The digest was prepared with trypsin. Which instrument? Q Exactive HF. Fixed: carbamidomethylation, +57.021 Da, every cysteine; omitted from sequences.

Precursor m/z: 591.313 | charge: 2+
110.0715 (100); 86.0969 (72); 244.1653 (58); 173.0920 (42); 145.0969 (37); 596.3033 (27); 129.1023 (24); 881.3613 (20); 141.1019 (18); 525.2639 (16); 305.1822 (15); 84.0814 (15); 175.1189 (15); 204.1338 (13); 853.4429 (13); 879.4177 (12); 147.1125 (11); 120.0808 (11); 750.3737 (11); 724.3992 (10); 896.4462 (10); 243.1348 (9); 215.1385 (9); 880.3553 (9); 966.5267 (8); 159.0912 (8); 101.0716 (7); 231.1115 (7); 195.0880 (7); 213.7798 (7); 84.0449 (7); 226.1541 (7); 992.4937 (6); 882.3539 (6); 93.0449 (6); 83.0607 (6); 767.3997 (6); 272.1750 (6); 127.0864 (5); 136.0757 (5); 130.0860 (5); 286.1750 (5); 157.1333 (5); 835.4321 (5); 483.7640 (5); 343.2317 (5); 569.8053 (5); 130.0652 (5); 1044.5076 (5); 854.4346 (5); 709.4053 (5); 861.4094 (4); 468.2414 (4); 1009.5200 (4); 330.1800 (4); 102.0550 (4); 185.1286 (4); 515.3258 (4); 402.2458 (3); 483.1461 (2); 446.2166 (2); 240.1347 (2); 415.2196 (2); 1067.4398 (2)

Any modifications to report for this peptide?
Modified: yes (carbamylation on K5).

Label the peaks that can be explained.
- imm L/I, 86.10
- b2, 173.09
- a2, 145.10
- y6, 596.30
- y1-H2O, 129.10
- y5, 525.26
- y3, 305.18
- imm K-NH3, 84.08
- y2, 204.13
- y8-NH3, 879.42
- y1, 147.11
- y7-NH3, 750.37
- y8, 896.45
- imm E-H2O, 84.04
- y9-NH3, 992.49
- y7, 767.40
- imm Y, 136.08
- y1-NH3, 130.09
- b3, 286.18
- y4, 468.24
- y9, 1009.52
- imm E, 102.06
- b4, 415.22

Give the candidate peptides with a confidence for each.
TAIEK(+43.01)AGYTGK
Reliability: probable